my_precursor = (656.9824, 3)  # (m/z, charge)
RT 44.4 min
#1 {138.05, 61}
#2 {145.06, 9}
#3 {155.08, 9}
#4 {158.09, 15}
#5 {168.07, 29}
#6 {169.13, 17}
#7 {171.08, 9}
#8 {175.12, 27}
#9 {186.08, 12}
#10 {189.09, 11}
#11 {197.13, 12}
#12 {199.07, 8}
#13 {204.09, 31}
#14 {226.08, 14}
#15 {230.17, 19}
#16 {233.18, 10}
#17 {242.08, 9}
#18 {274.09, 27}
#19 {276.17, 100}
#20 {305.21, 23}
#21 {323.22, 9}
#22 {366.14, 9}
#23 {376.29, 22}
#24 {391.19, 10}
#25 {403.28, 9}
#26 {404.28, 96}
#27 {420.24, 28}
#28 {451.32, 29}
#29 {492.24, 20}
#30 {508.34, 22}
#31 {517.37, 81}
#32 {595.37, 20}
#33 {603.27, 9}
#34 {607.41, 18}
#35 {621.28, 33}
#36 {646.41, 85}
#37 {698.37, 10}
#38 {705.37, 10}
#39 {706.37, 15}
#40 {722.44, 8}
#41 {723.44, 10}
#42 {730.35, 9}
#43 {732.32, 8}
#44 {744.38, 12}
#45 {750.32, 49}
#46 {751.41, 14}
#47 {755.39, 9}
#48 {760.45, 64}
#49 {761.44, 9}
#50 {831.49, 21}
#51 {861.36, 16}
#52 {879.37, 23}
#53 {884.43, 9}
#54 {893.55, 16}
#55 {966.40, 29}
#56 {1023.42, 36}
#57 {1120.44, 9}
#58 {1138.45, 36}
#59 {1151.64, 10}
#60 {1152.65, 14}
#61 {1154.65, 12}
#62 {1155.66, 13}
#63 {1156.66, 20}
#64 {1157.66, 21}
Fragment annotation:
m/z 175.12: y1
m/z 276.17: y2
m/z 391.19: y3
m/z 492.24: y4
m/z 621.28: y5
m/z 750.32: y6
m/z 879.37: y7
m/z 966.40: y8
m/z 1023.42: y9
m/z 1138.45: y10
m/z 404.28: b1
m/z 517.37: b2
m/z 646.41: b3
m/z 760.45: b4
m/z 831.49: b5
m/z 158.09: y1-NH3
m/z 603.27: y5-H2O
m/z 732.32: y6-H2O
m/z 861.36: y7-H2O
m/z 1120.44: y10-H2O
m/z 376.29: a1
m/z 145.06: int GS
m/z 305.21: cleaved tag
Interpretation: [TMTpro]-VIENADGSEEETDTR
Estimated confidence: 99%
Also possible: none
Modified residues: a TMTpro tag on the N-terminus
Formula: C73[13C]7H130N20[15N]2O35
Theoretical neutral mass: 1967.9244 Da
Error: +0.5 ppm
Cleavages seen: 14 of 14
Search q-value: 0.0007
Protein match: Myosin-11 (MYH11, P35749)
Precursor neutral mass: 1967.925 Da
Residues the ladder does not order: none

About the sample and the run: The analysed material came from Homo sapiens. The protease used was trypsin. Precursors were fragmented using HCD; instrument: Orbitrap Exploris 480.